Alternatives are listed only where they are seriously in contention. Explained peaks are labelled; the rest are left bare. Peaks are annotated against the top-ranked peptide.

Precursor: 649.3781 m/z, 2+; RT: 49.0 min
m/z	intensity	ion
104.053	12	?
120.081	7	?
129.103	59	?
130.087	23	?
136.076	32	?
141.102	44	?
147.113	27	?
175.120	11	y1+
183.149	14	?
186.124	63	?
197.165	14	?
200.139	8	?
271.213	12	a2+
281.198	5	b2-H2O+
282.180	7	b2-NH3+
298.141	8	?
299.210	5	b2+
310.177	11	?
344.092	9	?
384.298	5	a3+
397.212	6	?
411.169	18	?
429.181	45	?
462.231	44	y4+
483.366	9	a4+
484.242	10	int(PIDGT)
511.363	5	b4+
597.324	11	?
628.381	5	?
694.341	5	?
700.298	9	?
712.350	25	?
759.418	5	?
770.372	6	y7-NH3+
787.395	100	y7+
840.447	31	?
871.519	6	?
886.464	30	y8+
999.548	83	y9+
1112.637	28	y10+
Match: K[+57.0215]ILVPIDGTER, 0.65; or [+57.0215]-KILVPIDGTER, 0.20
Protein: Universal stress protein A (UspA) (CD630_08120, Q18A09); Position in protein: 5-15; Organism: Clostridioides difficile; Neutral mass: 1296.742 Da

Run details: The sample was sourced from Clostridioides difficile 630. The digest was prepared with trypsin. Data were collected with HCD fragmentation on Q Exactive HF.